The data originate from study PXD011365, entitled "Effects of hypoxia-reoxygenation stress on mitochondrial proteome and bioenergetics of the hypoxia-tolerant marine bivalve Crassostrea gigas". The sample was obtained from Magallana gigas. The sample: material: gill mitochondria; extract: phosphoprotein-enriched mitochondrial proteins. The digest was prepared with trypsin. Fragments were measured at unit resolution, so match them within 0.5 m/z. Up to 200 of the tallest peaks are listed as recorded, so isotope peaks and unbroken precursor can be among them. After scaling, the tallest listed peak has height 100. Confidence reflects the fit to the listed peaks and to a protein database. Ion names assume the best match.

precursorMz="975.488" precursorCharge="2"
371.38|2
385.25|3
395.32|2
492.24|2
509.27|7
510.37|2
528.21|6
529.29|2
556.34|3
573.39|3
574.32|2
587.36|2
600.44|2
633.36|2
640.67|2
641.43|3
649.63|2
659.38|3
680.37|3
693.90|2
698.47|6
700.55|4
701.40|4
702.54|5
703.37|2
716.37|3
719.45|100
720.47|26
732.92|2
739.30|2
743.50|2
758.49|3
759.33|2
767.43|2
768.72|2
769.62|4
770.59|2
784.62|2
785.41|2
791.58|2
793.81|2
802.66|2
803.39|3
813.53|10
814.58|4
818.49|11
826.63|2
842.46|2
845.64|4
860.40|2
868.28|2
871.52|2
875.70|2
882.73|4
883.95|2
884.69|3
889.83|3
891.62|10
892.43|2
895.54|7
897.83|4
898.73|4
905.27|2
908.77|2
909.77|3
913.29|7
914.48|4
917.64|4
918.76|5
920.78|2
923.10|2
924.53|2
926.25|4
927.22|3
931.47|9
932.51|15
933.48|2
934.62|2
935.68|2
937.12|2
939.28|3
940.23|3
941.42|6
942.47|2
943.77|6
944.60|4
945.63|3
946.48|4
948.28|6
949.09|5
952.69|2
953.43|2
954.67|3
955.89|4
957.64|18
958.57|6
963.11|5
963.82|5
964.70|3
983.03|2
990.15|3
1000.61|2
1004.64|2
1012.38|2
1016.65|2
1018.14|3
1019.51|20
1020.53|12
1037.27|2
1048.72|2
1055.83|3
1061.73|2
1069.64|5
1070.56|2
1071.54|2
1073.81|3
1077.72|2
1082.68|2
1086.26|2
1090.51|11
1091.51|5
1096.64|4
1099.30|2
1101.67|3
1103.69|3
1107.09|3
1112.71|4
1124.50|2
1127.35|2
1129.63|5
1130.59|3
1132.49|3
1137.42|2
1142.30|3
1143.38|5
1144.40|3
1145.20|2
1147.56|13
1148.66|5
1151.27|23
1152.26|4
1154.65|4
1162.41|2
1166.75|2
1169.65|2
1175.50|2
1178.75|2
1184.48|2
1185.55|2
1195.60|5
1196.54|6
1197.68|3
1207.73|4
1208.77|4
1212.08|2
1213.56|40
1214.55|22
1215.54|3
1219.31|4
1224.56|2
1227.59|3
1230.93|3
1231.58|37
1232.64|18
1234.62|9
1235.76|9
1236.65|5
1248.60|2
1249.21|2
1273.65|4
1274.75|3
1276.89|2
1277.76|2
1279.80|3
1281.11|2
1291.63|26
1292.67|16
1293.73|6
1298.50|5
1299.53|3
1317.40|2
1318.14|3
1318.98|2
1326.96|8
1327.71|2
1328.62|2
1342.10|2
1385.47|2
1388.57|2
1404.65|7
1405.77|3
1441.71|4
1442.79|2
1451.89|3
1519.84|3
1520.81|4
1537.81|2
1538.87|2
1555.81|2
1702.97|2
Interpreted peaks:
509.27 → y4
719.45 → y6
818.49 → y7
932.51 → y8
1019.51 → y9
1090.51 → y10
1147.56 → y11
1234.62 → y12
1291.63 → y13
1404.65 → y14
1519.84 → y15
659.38 → b6
716.37 → b7
803.39 → b8
931.47 → b10
1132.49 → b12
1231.58 → b13
1441.71 → b15
1555.81 → b16
492.24 → y4-NH3
1273.65 → y13-H2O
528.21 → b5-H2O
785.41 → b8-H2O
1213.56 → b13-H2O
1537.81 → b16-H2O
510.37 → y4 isotope
529.29 → b5-H2O isotope
720.47 → y6 isotope
933.48 → y8 isotope
1020.53 → y9 isotope
1091.51 → y10 isotope
1148.66 → y11 isotope
1232.64 → b13 isotope
1235.76 → y12 isotope
1274.75 → y13-H2O isotope
1292.67 → y13 isotope
1405.77 → y14 isotope
1442.79 → b15 isotope
1538.87 → b16-H2O isotope
Best candidate: EMGLDLGSGASNVPINFTK
Confidence: 0.99
Elemental formula: C84H136N22O29S
Monoisotopic mass: 1948.9564 Da
Intensity explained: 45%
Bonds covered: 12 of 18
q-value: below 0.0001
Stretches of unproven order: E1-L4, P14-I15, F17-K19